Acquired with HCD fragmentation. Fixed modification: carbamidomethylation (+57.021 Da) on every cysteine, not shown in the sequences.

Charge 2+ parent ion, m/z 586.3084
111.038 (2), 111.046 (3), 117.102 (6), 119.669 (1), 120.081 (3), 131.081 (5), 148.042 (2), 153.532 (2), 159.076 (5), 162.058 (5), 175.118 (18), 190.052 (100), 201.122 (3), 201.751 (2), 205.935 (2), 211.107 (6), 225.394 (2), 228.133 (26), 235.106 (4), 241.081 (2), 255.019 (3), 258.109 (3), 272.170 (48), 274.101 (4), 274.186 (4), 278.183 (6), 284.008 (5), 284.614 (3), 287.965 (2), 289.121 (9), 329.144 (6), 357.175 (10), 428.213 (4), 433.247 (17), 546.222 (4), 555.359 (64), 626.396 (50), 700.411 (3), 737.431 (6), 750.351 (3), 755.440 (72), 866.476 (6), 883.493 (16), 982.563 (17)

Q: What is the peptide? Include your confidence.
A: [+42.0106]-M[+15.9949]VQEAPALVR
P(correct): 99%

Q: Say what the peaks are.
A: 162.058 is a1+ | 175.118 is y1+ | 190.052 is b1+ | 228.133 is internal VQ | 258.109 is internal QE | 274.186 is y2+ | 278.183 is y5++ | 289.121 is b2+ | 329.144 is internal QEA | 357.175 is internal VQE | 428.213 is internal VQEA | 433.247 is y8-H2O++ | 546.222 is b4+ | 555.359 is y5+ | 626.396 is y6+ | 737.431 is y7-H2O+ | 755.440 is y7+ | 866.476 is y8-NH3+ | 883.493 is y8+ | 982.563 is y9+